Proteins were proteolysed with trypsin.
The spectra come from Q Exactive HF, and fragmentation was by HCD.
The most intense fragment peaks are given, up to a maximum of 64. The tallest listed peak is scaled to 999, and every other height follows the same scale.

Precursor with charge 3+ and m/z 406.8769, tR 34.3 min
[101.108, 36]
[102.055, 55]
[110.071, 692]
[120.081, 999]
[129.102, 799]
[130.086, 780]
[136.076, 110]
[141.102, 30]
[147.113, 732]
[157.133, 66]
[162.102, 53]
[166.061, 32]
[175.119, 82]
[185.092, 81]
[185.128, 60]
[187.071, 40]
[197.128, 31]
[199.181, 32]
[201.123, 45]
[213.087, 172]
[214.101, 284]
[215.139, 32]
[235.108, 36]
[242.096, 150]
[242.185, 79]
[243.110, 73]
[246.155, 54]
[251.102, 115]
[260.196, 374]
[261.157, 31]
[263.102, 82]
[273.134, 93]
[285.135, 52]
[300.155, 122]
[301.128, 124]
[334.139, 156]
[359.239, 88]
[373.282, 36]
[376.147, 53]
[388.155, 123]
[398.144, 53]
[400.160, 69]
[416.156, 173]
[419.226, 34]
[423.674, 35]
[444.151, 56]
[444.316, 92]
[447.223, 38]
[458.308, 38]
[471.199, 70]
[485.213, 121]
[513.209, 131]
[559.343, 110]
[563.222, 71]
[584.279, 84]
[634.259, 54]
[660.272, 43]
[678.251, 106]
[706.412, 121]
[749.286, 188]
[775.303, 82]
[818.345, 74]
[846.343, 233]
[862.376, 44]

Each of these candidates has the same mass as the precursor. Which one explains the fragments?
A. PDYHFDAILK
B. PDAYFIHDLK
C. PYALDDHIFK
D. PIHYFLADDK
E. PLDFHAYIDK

A, that is, PDYHFDAILK.

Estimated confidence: 99%
Annotated peaks: [(147.11, "y1"), (260.20, "y2"), (373.28, "y3"), (444.32, "y4"), (559.34, "y5"), (706.41, "y6"), (213.09, "b2"), (376.15, "b3"), (513.21, "b4"), (660.27, "b5"), (775.30, "b6"), (388.16, "b6 2+"), (846.34, "b7"), (423.67, "b7 2+"), (129.10, "y1-H2O"), (130.09, "y1-NH3"), (242.19, "y2-H2O"), (185.09, "a2"), (485.21, "a4"), (818.35, "a7"), (157.13, "internal AI-CO"), (185.13, "internal AI"), (187.07, "internal DA"), (235.11, "internal FD-CO"), (263.10, "internal FD"), (273.13, "internal YH-CO"), (285.14, "internal HF"), (300.16, "internal DAI"), (301.13, "internal YH"), (334.14, "internal FDA"), (400.16, "internal HFD"), (416.16, "internal DYH"), (447.22, "internal FDAI"), (471.20, "internal HFDA"), (563.22, "internal DYHF"), (101.11, "immonium K"), (110.07, "immonium H"), (120.08, "immonium F"), (136.08, "immonium Y")]